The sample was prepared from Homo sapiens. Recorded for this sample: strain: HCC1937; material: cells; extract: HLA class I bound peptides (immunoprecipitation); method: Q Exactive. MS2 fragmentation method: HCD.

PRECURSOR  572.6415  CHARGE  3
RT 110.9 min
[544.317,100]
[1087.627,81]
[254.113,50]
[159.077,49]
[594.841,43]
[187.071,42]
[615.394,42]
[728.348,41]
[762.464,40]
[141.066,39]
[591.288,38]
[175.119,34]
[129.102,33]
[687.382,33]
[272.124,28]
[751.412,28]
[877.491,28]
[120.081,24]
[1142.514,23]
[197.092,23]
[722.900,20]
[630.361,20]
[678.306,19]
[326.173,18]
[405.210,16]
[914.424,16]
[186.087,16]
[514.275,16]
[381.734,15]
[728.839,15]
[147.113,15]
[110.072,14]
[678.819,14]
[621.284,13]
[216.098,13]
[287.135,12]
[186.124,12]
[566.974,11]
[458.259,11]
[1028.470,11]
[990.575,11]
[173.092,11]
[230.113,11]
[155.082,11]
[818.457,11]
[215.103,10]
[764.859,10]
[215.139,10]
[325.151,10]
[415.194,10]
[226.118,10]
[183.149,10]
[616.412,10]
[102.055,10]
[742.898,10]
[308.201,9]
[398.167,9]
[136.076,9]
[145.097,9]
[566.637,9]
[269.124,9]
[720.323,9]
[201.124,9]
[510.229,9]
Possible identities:
- [Acetyl]-ATGANATPLDFPSKKR (prob. 99%)
Modified residues: acetylation on the N-terminus
Share of listed intensity explained: 65%
Backbone bonds with an ion: 11 of 15
Residues the ladder does not order: A1-T2, P12-K15
Assignments: {"Imm-F": 120.081, "internal-TG-H2O": 141.066, "internal-AT-CO": 145.097, "internal-AT-H2O": 155.082, "internal-TG": 159.077, "internal-AT": 173.092, "y1+": 175.119, "internal-AN": 186.087, "b2-H2O+": 197.092, "b2+": 215.103, "internal-TGA": 230.113, "b3-H2O+": 254.113, "internal-NAT-H2O": 269.124, "b3+": 272.124, "internal-NAT": 287.135, "y5++": 308.201, "b4-H2O+": 325.151, "internal-PLD": 326.173, "y6++": 381.734, "b6-H2O+": 510.229, "y9++": 544.317, "parent-H2O+++": 566.637, "parent-H2O+++ isotope": 566.974, "y10++": 594.841, "y5+": 615.394, "y11++": 630.361, "y12++": 687.382, "y13++": 722.900, "y14-NH3++": 742.898, "y14++": 751.412, "y6+": 762.464, "y7+": 877.491, "y8+": 990.575, "y9+": 1087.627}